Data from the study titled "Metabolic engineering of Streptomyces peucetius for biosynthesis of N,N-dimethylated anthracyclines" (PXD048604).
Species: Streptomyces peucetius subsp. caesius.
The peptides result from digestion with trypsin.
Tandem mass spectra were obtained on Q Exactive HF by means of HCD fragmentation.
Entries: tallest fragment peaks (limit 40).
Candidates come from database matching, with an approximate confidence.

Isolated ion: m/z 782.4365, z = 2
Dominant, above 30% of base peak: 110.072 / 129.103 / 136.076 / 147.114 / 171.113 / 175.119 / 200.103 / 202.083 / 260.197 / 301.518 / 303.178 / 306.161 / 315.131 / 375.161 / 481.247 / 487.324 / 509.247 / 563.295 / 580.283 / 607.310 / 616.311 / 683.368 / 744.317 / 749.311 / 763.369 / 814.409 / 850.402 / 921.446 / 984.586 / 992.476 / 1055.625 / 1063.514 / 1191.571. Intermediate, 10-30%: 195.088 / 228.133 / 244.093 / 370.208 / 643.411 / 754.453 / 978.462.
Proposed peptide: SNIGHAQAAAGVGGIIK
Match confidence: 70%
Could also be: SNIGHAQAAAGVAGVIK (25%)
Identified fragments for the first candidate: H immonium 110.072; y1-H2O 129.103; b2 202.083; b9 850.402; y12 1055.625; b10 921.446; y2 260.197; y1 147.114; internal AAG 200.103; y11 984.586; b6 580.283; b14 1191.571; b5 509.247; y5 487.324; b11 978.462; y7 643.411; internal AGV 228.133